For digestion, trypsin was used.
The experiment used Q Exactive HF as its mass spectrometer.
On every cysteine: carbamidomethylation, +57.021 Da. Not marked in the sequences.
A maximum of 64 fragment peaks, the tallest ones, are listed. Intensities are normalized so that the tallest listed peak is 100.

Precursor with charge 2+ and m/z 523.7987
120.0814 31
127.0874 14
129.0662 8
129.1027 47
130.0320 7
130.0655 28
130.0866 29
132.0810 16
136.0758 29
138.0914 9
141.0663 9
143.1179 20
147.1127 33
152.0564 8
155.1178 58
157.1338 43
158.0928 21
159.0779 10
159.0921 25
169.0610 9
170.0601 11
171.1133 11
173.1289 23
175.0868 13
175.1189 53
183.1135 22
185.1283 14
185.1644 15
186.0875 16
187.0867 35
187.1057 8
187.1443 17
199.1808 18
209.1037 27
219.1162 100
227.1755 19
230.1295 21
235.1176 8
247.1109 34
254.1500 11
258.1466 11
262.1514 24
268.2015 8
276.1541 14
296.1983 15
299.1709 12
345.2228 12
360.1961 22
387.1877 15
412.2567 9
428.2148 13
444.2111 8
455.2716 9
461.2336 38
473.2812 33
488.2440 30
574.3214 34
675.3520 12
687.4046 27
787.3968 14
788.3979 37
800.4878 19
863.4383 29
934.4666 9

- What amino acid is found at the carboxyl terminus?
  Lysine, written K.

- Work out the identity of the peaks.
  147.1127	y1
276.1541	y2
461.2336	y4
574.3214	y5
687.4046	y6
800.4878	y7
247.1109	b2
360.1961	b3
473.2812	b4
129.1027	y1-H2O
130.0866	y1-NH3
258.1466	y2-H2O
387.1877	y3-NH3
444.2111	y4-NH3
183.1135	b2-CH4SO
296.1983	b3-CH4SO
455.2716	b4-H2O
219.1162	a2
299.1709	LGQ internal
412.2567	ILGQ internal
428.2148	LGQE internal

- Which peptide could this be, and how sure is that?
  M[Oxidation]VLILGQEK (99%)

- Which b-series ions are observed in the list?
  b2, b3 and b4.

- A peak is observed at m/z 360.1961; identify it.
  Ion: b3. m/z: 360.1961. Corresponds to the first 3 residues (MVL), charge 1+.

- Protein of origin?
  tRNA/rRNA methyltransferase (PMI0401, B4EUY2, Proteus mirabilis), residues 314 to 322.